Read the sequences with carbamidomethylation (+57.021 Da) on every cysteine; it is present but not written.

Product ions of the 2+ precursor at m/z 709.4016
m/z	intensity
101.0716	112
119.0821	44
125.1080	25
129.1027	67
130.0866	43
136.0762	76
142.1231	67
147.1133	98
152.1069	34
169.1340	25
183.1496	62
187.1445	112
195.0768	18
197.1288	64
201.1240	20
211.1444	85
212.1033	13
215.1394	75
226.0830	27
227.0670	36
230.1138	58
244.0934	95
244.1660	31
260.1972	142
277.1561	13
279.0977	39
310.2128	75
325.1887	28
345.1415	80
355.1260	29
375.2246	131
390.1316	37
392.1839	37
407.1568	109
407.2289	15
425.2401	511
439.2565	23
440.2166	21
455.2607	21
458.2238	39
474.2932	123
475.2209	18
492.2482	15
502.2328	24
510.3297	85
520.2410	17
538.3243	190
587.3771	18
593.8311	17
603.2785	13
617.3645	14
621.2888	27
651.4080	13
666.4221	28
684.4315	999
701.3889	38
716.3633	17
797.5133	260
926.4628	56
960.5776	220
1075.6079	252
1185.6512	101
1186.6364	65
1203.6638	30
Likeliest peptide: LTQDYLPLVDIK, probability 99%
Error: +1.6 ppm; Matched intensity: 86%; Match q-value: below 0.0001; Protein: Large ribosomal subunit protein uL6 (rplF, A0A0B7H039); Residues: 33-44; Precursor neutral mass: 1416.789 Da; Order taken from the database: L1-T2
Matched peaks:
imm. Q: 101.0716
y1-18: 129.1027
y1-17: 130.0866
imm. Y: 136.0762
y1: 147.1133
int LP-28: 183.1496
a2: 187.1445
b2-18: 197.1288
int LP: 211.1444
int TQ-18: 212.1033
b2: 215.1394
int TQ: 230.1138
int QD: 244.0934
y2: 260.1972
int YL: 277.1561
int DY: 279.0977
int PLV: 310.2128
b3-18: 325.1887
int TQD: 345.1415
y3: 375.2246
int DYL: 392.1839
int QDY: 407.1568
int PLVD: 425.2401
b4-18: 440.2166
b4: 458.2238
y4: 474.2932
int QDYL: 520.2410
int PLVDI: 538.3243
y5: 587.3771
b5-18: 603.2785
b5: 621.2888
y6-18: 666.4221
y6: 684.4315
b6-18: 716.3633
y7: 797.5133
y8: 960.5776
y9: 1075.6079
y10-18: 1185.6512
y10-17: 1186.6364
y10: 1203.6638

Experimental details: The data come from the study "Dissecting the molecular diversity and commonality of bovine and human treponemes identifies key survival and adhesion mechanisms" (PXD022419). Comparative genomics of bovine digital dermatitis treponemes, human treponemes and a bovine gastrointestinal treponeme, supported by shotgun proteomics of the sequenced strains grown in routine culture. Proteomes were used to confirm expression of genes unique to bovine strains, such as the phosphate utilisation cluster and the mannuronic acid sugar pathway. Sample details: organism: Treponema phagedenis; material: cell pellet. Peptides were produced with trypsin as the protease. What were the spectra measured on? Q Exactive.